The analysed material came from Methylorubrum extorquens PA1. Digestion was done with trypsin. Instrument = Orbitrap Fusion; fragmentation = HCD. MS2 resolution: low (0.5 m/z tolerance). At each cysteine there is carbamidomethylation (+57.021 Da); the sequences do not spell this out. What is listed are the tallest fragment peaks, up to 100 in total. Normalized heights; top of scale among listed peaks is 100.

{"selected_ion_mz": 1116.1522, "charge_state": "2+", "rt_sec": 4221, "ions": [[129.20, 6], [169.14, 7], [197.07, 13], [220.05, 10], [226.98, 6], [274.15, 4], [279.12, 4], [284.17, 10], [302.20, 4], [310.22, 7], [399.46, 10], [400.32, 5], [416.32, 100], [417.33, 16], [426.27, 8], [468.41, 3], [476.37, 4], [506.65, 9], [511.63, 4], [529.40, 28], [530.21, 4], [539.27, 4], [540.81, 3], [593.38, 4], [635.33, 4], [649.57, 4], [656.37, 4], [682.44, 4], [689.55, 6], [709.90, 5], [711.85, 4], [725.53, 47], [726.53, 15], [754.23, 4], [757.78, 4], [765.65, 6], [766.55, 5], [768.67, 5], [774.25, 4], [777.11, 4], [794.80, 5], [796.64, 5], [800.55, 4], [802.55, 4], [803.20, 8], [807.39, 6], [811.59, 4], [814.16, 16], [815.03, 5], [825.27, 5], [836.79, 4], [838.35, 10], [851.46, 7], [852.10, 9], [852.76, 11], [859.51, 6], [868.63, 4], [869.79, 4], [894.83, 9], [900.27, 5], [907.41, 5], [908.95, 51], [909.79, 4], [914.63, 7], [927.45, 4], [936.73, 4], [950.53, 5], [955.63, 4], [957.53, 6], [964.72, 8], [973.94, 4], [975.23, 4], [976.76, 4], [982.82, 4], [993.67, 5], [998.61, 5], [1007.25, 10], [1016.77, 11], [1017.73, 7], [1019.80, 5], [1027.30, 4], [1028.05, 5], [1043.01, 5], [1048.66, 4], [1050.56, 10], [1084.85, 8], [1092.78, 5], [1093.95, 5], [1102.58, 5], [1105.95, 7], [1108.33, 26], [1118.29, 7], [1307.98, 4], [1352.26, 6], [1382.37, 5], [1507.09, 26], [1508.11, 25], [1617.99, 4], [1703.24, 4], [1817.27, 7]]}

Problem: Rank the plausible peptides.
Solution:
  AKPKIEAILKEEGVPVLPVSN (almost certain, 99%)

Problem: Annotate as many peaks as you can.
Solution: 220.05 [y2+] | 416.32 [y4+] | 529.40 [y5+] | 725.53 [y7+] | 1016.77 [y19++] | 964.72 [b9+] | 1092.78 [b10+] | 1507.09 [b14+] | 1703.24 [b16+] | 852.10 [b16++] | 908.95 [b17++] | 1050.56 [b20++] | 302.20 [y3-NH3+] | 993.67 [y10-NH3+] | 649.57 [b6-H2O+] | 936.73 [a9+] | 417.33 [y4+ isotope] | 530.21 [y5+ isotope] | 726.53 [y7+ isotope] | 1508.11 [b14+ isotope]

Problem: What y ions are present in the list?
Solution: y2, y4, y5, y7 and y19.

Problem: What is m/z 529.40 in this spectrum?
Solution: The signal at m/z 529.40 corresponds to y5+, namely the last 5 residues (LPVSN), charge 1+.

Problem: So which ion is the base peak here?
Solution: The identity of the m/z 416.32 peak is y4+: the last 4 residues (PVSN), charge 1+.

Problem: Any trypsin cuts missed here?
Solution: 2 in total, after K4 and K10.